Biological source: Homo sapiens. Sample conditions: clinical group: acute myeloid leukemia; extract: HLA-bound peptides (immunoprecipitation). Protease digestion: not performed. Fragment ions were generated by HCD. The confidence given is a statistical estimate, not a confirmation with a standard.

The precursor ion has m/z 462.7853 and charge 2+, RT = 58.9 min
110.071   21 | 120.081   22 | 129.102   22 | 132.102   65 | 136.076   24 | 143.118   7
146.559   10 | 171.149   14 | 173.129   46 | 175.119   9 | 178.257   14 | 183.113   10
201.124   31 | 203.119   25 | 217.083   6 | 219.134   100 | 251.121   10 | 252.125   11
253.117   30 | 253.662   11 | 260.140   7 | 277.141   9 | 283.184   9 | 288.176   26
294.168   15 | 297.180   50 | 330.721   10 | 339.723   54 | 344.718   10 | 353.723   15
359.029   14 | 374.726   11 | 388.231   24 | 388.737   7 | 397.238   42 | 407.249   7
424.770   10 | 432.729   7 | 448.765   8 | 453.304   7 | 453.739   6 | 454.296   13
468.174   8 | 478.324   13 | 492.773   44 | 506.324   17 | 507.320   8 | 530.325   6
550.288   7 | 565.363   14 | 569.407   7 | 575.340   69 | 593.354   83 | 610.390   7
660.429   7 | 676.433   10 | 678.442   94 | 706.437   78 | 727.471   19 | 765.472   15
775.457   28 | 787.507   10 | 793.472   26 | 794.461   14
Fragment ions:
| m/z | ion |
|---|---|
| 219.134 | y2 |
| 678.442 | a6 |
| 593.354 | b5 |
| 706.437 | b6 |
| 575.340 | b5-18 |
| 132.102 | y1 |
| 297.180 | b5^2 |
| 397.238 | b7^2 |
| 201.124 | y2-18 |
| 775.457 | b7-18 |
| 288.176 | b5-18^2 |
| 793.472 | b7 |
| 388.231 | b7-18^2 |
| 110.071 | imm. H |
| 506.324 | b4 |
| 294.168 | b2 |
| 353.723 | b6^2 |
| 765.472 | a7 |
| 478.324 | a4 |
| 253.662 | b4^2 |
| 344.718 | b6-18^2 |
| 787.507 | y7 |
| 277.141 | b2-17 |
| 407.249 | b3 |
Best hit: HRIVSISL
Chance of being right: 99%
Modified residues: none; Chemical formula: C41H73N13O11; Theoretical neutral mass: 923.5553 Da; Explained intensity: 60%; Bonds covered: 7 of 7; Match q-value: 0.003; Source protein: Immediate early response gene 5 protein (IER5, Q5VY09); Protein's organism: Homo sapiens